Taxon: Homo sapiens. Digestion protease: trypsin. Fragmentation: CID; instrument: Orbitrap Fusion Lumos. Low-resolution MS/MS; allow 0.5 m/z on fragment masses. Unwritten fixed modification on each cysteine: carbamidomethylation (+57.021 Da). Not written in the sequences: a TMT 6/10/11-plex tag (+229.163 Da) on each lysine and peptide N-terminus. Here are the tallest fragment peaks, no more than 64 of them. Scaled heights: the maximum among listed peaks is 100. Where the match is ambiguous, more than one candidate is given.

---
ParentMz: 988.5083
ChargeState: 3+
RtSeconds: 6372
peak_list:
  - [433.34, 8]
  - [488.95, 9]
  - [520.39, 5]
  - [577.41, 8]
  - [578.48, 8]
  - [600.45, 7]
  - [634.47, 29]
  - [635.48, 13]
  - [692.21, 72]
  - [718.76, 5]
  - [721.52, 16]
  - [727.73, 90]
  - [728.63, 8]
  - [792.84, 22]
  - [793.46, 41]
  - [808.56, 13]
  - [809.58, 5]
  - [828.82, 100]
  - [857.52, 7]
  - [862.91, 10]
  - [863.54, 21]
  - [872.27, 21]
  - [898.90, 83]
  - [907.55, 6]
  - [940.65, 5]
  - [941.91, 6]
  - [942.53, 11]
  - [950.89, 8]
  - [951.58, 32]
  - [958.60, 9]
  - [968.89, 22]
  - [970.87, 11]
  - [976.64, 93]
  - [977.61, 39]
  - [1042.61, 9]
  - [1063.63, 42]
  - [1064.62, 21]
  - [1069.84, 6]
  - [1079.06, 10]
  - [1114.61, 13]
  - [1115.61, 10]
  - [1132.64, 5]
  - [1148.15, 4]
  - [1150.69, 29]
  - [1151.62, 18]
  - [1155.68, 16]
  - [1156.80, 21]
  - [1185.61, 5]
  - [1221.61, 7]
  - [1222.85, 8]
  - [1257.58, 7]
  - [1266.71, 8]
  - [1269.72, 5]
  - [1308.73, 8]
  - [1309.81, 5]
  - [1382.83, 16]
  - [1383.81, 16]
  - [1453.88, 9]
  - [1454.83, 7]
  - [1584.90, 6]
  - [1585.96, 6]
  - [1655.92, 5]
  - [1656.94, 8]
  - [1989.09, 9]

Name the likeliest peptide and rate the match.
  QEIQEGQINIAMASASSPASSGGSGK - 99%

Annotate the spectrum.
y2 433.34; y3 520.39; y4 577.41; y5 634.47; y6 721.52; y7 808.56; y9 976.64; y9++ 488.95; y10 1063.63; y11 1150.69; y12 1221.61; y13 1308.73; b3 600.45; b5 857.52; b7 1042.61; b8 1155.68; b8++ 578.48; b9 1269.72; b10 1382.83; b10++ 692.21; b11 1453.88; b11++ 727.73; b12 1584.90; b13 1655.92; b13++ 828.82; b14++ 872.27; b15++ 907.55; b16++ 950.89; b23++ 1222.85; y9-H2O 958.60; y11-H2O 1132.64; b15-H2O++ 898.90; b19-H2O++ 1069.84; b21-H2O++ 1156.80; y5 isotope 635.48; y7 isotope 809.58; y9 isotope 977.61; y10 isotope 1064.62; y11 isotope 1151.62; y13 isotope 1309.81; b10 isotope 1383.81; b11 isotope 1454.83; b12 isotope 1585.96

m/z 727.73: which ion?
mz=727.73; ion=b11++; description=the first 11 residues (QEIQEGQINIA), charge 2+

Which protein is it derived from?
BRCA1-associated protein (BRAP, Q7Z569), residues 555 to 580.